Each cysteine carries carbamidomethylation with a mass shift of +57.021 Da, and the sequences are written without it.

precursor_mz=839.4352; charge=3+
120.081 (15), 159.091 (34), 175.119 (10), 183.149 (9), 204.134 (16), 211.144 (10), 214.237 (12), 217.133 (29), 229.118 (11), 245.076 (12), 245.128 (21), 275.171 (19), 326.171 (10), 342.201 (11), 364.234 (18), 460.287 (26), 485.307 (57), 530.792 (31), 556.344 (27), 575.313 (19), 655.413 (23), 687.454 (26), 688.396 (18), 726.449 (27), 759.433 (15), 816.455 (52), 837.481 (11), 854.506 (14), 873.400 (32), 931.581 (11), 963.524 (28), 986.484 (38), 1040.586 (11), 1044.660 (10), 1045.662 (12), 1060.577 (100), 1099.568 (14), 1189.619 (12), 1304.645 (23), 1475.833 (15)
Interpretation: ALAM(+31.99)EPEVLLLDEPFGALDALTR
Probability: 80%
Observed mass: 2515.284 Da
Assignments:
1060.58  y10
816.46  y8
986.48  b9
873.40  b8
530.79  y10^2+
217.13  int. PF-28
963.52  y9
460.29  y4
1304.65  y12
245.13  int. PF
575.31  y5
688.40  y6
759.43  y7
120.08  imm F
1099.57  b10
1189.62  y11
245.08  int. DE
342.20  int. EVL
229.12  int. EV
175.12  y1
326.17  int. PEV

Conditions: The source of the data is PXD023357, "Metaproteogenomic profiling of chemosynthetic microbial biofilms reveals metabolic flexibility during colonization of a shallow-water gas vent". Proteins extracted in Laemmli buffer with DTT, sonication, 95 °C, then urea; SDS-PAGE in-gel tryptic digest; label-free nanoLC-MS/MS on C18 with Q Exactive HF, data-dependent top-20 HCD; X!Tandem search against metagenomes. The sample: organism: microbial mat metagenome (Epsilon- and Gammaproteobacteria); material: filamentous microbial biofilm; setting: shallow-water marine gas vent, about 3 m depth; extract: total protein, Laemmli buffer and urea, in-gel trypsin digest; method: label-free nanoLC-MS/MS, C18, Q Exactive HF, data-dependent acquisition. Digestion enzyme: trypsin.